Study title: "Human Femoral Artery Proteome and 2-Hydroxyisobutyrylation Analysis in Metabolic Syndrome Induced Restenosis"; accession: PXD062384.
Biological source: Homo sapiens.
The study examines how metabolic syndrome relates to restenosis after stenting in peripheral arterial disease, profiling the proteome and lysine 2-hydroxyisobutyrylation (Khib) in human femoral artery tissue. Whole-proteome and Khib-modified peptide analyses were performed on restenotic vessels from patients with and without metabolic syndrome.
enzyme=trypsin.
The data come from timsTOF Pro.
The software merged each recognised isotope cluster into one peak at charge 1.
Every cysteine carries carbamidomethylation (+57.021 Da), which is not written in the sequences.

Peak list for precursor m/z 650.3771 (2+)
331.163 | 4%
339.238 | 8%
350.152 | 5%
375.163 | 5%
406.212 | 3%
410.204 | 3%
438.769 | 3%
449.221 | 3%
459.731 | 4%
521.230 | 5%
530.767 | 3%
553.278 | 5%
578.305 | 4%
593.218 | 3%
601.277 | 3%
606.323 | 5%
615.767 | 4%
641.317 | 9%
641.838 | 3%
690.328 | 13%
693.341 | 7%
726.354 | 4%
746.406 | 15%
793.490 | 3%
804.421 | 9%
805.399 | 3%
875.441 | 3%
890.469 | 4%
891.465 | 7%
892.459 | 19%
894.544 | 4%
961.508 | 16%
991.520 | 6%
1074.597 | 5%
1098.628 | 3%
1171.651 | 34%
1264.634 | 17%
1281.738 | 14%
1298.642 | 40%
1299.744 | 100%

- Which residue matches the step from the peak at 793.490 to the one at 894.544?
  The peaks are 101.054 apart, matching threonine (T) with residue mass 101.048.

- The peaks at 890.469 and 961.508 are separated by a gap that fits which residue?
  The distance between the peaks is 71.039, which fits the residue mass of alanine (A), 71.037.

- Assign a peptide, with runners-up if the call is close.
  KPIAGQVVTAMGK
Match probability: 0.99

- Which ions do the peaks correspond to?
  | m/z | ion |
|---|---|
| 339.238 | b3 |
| 406.212 | y4 |
| 438.769 | b9-H2O²⁺ |
| 606.323 | y6 |
| 793.490 | b8 |
| 890.469 | y9 |
| 894.544 | b9 |
| 961.508 | y10 |
| 1074.597 | y11 |
| 1171.651 | y12 |
| 1299.744 | prec |